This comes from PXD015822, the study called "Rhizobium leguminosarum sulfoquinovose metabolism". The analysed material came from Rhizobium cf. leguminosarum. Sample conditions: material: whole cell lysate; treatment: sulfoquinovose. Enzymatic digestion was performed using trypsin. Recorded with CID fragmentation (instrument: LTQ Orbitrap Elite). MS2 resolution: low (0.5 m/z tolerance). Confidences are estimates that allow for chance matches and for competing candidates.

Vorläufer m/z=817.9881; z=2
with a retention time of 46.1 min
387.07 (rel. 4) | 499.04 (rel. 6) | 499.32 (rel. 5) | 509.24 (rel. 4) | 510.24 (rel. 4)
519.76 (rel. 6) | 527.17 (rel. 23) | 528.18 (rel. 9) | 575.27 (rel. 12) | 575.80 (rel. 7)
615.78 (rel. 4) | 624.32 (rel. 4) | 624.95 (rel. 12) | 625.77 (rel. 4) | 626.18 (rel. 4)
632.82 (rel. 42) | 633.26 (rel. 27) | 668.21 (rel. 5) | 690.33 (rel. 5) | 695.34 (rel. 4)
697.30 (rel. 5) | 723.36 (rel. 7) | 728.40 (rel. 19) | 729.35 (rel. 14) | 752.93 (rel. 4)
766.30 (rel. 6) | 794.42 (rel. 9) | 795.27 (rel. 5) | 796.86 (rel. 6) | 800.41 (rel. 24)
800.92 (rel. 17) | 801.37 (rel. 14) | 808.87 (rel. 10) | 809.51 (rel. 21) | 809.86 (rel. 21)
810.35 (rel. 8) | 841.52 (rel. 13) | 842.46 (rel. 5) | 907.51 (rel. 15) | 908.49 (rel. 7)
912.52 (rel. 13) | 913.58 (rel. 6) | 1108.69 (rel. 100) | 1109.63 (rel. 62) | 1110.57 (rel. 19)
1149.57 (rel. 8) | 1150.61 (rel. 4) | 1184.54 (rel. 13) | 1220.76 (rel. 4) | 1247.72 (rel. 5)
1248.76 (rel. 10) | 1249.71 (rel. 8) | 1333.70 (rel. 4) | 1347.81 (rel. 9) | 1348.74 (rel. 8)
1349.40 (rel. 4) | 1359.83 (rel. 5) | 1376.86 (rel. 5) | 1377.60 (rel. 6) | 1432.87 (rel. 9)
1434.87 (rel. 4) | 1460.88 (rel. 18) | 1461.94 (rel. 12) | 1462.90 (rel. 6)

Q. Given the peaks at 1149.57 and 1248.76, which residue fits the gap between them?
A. The separation is 99.19, consistent with valine (V) at residue mass 99.07.

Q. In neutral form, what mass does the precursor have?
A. 1633.962 Da, the result of (m/z minus 1.00728) times 2.

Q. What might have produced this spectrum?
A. IQERPVAIGGQVVIR
Confidence: very high, 99%

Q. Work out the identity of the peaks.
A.
* 499.32 = a4
* 509.24 = b4-H2O
* 510.24 = b4-NH3
* 527.17 = b4
* 528.18 = b4 13C
* 575.27 = b11^2+
* 624.32 = b5
* 624.95 = b12^2+
* 632.82 = y12^2+
* 695.34 = a6
* 723.36 = b6
* 728.40 = y7
* 794.42 = b7
* 795.27 = b7 13C
* 808.87 = p-H2O^2+
* 841.52 = y8
* 842.46 = y8 13C
* 907.51 = b8
* 908.49 = b8 13C
* 912.52 = y9
* 913.58 = y9 13C
* 1108.69 = y11
* 1109.63 = y11 13C
* 1149.57 = b11
* 1150.61 = b11 13C
* 1220.76 = a12
* 1247.72 = y12-NH3
* 1248.76 = b12
* 1249.71 = b12 13C
* 1347.81 = b13
* 1348.74 = b13 13C
* 1376.86 = y13-NH3
* 1432.87 = a14
* 1460.88 = b14
* 1461.94 = b14 13C